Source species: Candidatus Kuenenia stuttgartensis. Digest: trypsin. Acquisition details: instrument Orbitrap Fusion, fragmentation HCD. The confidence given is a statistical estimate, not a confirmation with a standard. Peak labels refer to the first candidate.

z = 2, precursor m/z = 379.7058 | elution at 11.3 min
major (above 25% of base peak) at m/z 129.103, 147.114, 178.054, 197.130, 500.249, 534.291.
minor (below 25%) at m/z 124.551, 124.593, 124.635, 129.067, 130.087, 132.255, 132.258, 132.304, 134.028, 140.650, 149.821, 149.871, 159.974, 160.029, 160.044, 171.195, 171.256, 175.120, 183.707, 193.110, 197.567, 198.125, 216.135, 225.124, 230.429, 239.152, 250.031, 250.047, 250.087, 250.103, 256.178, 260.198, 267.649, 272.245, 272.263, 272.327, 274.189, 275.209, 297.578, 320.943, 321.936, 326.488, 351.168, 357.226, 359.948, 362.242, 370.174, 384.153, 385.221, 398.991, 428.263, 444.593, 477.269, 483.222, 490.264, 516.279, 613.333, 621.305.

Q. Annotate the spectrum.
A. {"147.114": "y1 +K", "275.209": "y2 +K", "362.242": "y3 +S", "477.269": "y4 +D", "534.291": "y5 +G", "267.649": "y5^2", "225.124": "b2 +(-17.03)-QI", "129.103": "y1-H2O", "130.087": "y1-NH3", "516.279": "y5-H2O", "197.130": "a2"}

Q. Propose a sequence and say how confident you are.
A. (-17.03)-QIGDSKK
Confidence: 99%

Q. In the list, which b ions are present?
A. b2.

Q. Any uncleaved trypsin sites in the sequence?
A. 1 missed: after K6.

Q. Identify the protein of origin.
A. peptidylprolyl isomerase (surA, Q1PW67, Kuenenia stuttgartiensis), residues 47 to 53.